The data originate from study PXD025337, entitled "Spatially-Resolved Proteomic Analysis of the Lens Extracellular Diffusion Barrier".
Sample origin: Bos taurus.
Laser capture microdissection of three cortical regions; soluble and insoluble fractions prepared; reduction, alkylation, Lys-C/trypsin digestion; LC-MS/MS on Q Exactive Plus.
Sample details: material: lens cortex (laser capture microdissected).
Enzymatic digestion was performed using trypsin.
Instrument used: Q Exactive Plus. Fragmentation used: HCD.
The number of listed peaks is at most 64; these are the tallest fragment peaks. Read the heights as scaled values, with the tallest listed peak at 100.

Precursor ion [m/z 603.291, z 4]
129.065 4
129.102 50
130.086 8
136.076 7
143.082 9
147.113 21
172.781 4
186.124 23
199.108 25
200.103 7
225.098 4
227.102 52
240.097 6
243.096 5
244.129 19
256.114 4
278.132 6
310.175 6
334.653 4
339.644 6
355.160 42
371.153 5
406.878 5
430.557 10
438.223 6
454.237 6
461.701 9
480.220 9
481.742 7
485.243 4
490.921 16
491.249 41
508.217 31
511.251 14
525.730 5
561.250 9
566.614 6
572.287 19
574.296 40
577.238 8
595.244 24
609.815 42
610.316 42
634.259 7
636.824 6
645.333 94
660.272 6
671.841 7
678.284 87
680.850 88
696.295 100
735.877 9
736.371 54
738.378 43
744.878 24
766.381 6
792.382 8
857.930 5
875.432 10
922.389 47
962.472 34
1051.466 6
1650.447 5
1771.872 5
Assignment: [+42.0106]-AEQHSTPEQAAAGKSHGGLGGSYK
Assignment confidence: 99%
Modifications: acetylation on the N-terminus
Explained intensity: 89%
Backbone bonds with an ion: 19 of 23
From protein: Beta-crystallin B3 (CRYBB3, P19141)
Location: 2-25
Taxon: Bos taurus
Order not shown by the fragments: P7-E8, G13-K14, G17-L19
Fragment matches: 129.065 int. AG, 129.102 y1-18, 130.086 y1-17, 136.076 Y immonium, 143.082 int. AA, 147.113 y1, 186.124 int. GK, 199.108 y3(2+), 200.103 int. QA, 225.098 int. HS, 227.102 int. PE, 243.096 b2, 310.175 y2, 339.644 b6-18(2+), 355.160 int. PEQ, 371.153 b3, 406.878 y13(3+), 430.557 y14(3+), 438.223 y9(2+), 454.237 y4, 461.701 b8(2+), 480.220 a4, 481.742 y10(2+), 508.217 b4, 511.251 y5, 525.730 b9(2+), 561.250 b10(2+), 572.287 y18(3+), 574.296 y12(2+), 577.238 b5-18, 595.244 b5, 609.815 y13(2+), 610.316 y13(2+) M+1, 636.824 y14-17(2+), 645.333 y14(2+), 671.841 y15-18(2+), 678.284 b6-18, 680.850 y15(2+), 696.295 b6, 735.877 y16-18(2+), 736.371 y16-17(2+), 738.378 y8, 744.878 y16(2+), 766.381 y23(3+), 857.930 y18(2+), 875.432 y9, 922.389 b8, 962.472 y10